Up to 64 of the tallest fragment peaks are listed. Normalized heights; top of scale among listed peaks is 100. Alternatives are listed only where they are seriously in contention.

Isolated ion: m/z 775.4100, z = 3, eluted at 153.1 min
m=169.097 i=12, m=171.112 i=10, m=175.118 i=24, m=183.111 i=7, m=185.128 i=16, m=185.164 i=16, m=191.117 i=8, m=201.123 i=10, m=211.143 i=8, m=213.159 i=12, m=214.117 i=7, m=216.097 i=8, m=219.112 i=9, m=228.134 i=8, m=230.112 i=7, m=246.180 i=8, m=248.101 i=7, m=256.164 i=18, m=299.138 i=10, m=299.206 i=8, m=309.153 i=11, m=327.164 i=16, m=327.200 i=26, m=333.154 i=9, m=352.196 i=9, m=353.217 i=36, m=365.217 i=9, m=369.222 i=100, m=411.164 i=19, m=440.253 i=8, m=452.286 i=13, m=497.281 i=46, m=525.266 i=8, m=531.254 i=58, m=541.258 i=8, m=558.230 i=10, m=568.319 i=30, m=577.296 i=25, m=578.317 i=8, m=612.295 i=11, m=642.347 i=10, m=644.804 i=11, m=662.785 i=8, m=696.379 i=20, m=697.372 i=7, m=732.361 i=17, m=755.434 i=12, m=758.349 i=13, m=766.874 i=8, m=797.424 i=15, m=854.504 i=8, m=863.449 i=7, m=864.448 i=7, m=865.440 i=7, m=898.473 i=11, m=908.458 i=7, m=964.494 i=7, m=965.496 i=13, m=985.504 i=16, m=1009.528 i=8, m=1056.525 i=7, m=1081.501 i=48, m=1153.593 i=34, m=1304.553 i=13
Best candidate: LAAAISEVVSQTPASTTQAGAPPR with an M+1 precursor - high, 90%
Elemental formula: C99H167N29O35; Monoisotopic mass: 2322.2179 Da; Bond coverage: 16 of 23; Protein match: Calpastatin (CAST, P20810); Location: 535-558; Taxon: Homo sapiens; Residues the ladder does not order: L1-A2, I5-V8, S10-T12
Assigned peaks: 169.10 = PA internal, 175.12 = y1, 183.11 = IS-H2O internal, 185.13 = b2, 201.12 = IS internal, 214.12 = AAA internal, 216.10 = SQ internal, 230.11 = QT internal, 256.16 = b3, 299.21 = a4, 309.15 = QTP-H2O internal, 327.16 = QTP internal, 327.20 = b4, 352.20 = y3-NH3, 369.22 = y3, 440.25 = y4, 497.28 = y5, 568.32 = y6, 577.30 = y12++, 696.38 = y7, 755.43 = b8, 797.42 = y8, 854.50 = b9, 898.47 = y9, 985.50 = y10, 1056.53 = y11, 1153.59 = y12

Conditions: The biological source of the sample is Homo sapiens. Sample conditions: material: glioblastoma cell line cells. Peptide fragmentation: HCD.